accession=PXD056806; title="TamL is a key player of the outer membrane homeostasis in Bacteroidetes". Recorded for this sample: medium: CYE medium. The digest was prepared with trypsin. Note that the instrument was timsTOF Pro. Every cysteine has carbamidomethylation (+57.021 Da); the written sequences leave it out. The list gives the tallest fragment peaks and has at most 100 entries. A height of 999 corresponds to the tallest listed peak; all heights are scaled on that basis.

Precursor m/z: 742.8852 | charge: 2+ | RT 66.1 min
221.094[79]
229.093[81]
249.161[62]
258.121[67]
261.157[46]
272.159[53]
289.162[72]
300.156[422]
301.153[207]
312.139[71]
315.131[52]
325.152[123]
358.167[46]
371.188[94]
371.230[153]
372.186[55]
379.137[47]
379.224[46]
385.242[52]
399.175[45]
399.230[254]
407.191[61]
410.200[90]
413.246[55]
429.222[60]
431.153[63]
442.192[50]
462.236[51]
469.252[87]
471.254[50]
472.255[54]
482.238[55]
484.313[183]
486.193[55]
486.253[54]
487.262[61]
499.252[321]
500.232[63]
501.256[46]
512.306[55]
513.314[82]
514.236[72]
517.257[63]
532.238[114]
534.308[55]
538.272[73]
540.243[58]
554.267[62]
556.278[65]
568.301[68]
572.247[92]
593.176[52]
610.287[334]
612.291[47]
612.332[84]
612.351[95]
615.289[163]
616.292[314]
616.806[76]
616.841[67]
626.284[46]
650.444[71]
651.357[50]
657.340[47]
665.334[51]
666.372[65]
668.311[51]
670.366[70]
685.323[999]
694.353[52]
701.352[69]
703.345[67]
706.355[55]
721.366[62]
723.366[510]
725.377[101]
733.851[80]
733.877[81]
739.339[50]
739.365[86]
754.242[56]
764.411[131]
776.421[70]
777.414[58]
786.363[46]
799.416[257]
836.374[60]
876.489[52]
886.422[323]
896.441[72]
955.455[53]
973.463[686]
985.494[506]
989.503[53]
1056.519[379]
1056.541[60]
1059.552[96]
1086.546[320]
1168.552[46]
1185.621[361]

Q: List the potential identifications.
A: GEIVISYLGYENK - very high

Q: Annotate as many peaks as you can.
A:
- y2, 261.157
- a3, 272.159
- b3, 300.156
- a4, 371.230
- y3-H2O, 372.186
- b4, 399.230
- a5, 484.313
- b5, 512.306
- y5, 610.287
- y6, 723.366
- precursor-H2O++, 733.877
- y7, 886.422
- y8-H2O, 955.455
- y8, 973.463
- y9, 1086.546
- y10, 1185.621

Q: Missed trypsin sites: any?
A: Missed cleavages: none.

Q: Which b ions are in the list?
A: b3, b4 and b5.

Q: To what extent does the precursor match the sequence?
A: The calculated m/z comes out at 742.8852, for an error of 0.0 ppm.